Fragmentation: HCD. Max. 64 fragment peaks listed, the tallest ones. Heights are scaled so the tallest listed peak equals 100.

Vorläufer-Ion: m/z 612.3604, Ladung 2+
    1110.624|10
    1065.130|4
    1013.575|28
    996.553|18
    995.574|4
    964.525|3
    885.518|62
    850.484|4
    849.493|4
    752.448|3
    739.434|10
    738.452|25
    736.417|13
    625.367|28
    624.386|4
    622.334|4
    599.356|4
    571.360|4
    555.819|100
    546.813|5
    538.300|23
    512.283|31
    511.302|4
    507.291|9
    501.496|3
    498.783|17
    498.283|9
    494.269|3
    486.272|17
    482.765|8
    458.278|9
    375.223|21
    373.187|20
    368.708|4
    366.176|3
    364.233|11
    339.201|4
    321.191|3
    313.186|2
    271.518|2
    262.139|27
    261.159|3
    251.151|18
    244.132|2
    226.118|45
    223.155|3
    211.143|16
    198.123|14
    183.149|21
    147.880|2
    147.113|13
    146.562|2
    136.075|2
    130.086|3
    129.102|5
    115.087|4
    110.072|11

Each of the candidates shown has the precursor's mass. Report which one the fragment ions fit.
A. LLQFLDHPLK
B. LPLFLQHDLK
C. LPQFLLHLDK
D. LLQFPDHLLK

Answer: C, LPQFLLHLDK. The matched b and y ions number 5 for A, 11 for B, 17 for C and 8 for D.

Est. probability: 0.99
Assigned peaks:
  110.072 imm H
  129.102 y1-H2O
  130.086 y1-NH3
  147.113 y1
  183.149 a2
  198.123 int(PQ-CO)
  211.143 b2
  223.155 int(LH-CO)
  226.118 int(PQ)
  244.132 y2-H2O
  251.151 int(LH)
  261.159 int(FL)
  262.139 y2
  313.186 y5(2+)
  321.191 b3-H2O
  339.201 b3
  364.233 int(LLH)
  366.176 int(HLD)
  373.187 int(PQF)
  375.223 y3
  458.278 a4
  486.272 b4
  494.269 y4-H2O
  498.283 y8-H2O(2+)
  498.783 y8-NH3(2+)
  507.291 y8(2+)
  511.302 int(FLLH)
  512.283 y4
  546.813 y9-H2O(2+)
  555.819 y9(2+)
  571.360 a5
  599.356 b5
  625.367 y5
  736.417 int(PQFLLH)
  738.452 y6
  849.493 b7
  885.518 y7
  995.574 y8-H2O
  996.553 y8-NH3
  1013.575 y8
  1110.624 y9